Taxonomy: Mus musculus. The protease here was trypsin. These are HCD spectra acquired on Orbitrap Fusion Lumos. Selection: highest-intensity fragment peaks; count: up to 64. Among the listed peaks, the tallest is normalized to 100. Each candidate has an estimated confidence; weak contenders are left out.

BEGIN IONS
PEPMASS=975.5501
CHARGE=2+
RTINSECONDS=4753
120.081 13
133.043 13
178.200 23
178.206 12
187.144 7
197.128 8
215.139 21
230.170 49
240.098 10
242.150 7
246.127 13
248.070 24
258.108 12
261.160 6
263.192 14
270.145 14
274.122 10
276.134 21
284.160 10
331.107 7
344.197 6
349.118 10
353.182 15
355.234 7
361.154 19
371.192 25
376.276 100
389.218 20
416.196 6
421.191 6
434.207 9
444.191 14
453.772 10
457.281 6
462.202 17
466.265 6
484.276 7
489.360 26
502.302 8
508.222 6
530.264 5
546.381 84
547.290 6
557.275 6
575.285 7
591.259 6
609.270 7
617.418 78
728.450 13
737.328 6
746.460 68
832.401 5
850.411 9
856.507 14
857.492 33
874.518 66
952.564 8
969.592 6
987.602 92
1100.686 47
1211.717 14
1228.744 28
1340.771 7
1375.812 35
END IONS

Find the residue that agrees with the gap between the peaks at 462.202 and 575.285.
Spacing 113.083 -> leucine or isoleucine (L/I), residue mass 113.084.

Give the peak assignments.
y1 +K[TMT6plex]	376.276
y2 +I	489.360
y3 +G	546.381
y4 +A	617.418
y5 +E	746.460
y6 +Q	874.518
y7 +L	987.602
y8 +L	1100.686
y9 +Q	1228.744
y10 +F	1375.812
b2 +IT	215.139
b4 +SC[Carbamidomethyl]	462.202
b5 +I	575.285
b7 +FQ	850.411
y5-H2O	728.450
y6-H2O	856.507
y6-NH3	857.492
y7-H2O	969.592
y9-NH3	1211.717
b2-H2O	197.128
b3-H2O	284.160
b4-H2O	444.191
b5-H2O	557.275
b7-H2O	832.401
a2	187.144
a4	434.207
a5	547.290
int. QE-H2O	240.098
int. QL	242.150
int. C[Carbamidomethyl]I-CO	246.127
int. SC[Carbamidomethyl]	248.070
int. QE	258.108
int. IF	261.160
int. C[Carbamidomethyl]I	274.122
int. FQ	276.134
int. TSC[Carbamidomethyl]-H2O	331.107
int. TSC[Carbamidomethyl]	349.118
int. LQE-H2O	353.182
int. QLL	355.234
int. SC[Carbamidomethyl]I	361.154
int. LQE	371.192
int. IFQ	389.218
int. C[Carbamidomethyl]IF	421.191
int. LLQE	484.276
int. IFQL	502.302
int. SC[Carbamidomethyl]IF	508.222
imm(F)	120.081
imm(C(cam))	133.043
tag ion	230.170

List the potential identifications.
1. ITSC[Carbamidomethyl]IFQLLQEAGIK[TMT6plex] (prob. 99%)

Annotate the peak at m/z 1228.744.
The peak at m/z 1228.744 is y9: the last 9 residues (QLLQEAGIK), charge 1+.

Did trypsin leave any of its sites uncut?
None present.

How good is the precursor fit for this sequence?
Using the theoretical m/z of 975.5502, one obtains an error of -0.1 ppm.